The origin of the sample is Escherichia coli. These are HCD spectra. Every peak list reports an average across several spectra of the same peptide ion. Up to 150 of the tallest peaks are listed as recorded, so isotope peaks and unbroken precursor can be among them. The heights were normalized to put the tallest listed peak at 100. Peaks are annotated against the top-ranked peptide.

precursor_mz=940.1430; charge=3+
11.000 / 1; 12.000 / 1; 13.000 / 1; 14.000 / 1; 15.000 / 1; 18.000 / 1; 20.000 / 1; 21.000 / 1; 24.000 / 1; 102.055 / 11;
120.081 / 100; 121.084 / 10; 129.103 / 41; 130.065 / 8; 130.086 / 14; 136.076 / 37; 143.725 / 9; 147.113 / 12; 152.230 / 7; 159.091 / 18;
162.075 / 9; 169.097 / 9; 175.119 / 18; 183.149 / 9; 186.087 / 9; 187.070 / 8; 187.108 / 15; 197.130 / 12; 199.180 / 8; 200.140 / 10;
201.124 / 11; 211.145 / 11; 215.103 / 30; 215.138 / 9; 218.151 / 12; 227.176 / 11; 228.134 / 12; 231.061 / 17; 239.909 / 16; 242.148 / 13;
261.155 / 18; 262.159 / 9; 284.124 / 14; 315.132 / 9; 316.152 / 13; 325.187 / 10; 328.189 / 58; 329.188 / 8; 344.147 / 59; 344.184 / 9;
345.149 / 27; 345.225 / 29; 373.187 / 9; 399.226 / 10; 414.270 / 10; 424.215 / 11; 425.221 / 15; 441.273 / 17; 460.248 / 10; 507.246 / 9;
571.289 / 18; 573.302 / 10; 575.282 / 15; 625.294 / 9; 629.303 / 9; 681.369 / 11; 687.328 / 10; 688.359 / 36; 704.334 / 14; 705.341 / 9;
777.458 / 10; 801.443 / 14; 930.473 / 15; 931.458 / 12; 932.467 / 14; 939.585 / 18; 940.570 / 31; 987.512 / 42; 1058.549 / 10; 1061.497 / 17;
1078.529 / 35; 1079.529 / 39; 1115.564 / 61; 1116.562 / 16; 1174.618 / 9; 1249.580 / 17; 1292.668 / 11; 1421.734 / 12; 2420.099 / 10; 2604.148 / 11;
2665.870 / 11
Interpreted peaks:
imm. E: 102.055
imm. Y: 136.076
imm. W: 159.091
y1: 175.119
internal-GAG: 186.087
b2: 201.124
internal-IGA: 242.148
internal-GAGE: 315.132
y3-17: 328.189
y3-17 iso1: 329.188
internal-LDD: 344.147
internal-LDD iso1: 345.149
y3: 345.225
internal-VEIG: 399.226
y4: 460.248
y5: 575.282
y6: 688.359
y7: 801.443
y8: 930.473
y9: 987.512
y10: 1058.549
y11: 1115.564
y11 iso1: 1116.562
b11: 1249.580
First choice: ISGSWTDYPLEIVEIGAGEILDDGLR [fairly high]
Theoretical neutral mass: 2817.4073 Da
Bond coverage: 12 of 25
Organism: Escherichia coli
Stretches of unproven order: I1-S2, G3-E11, I12-I15, G24-L25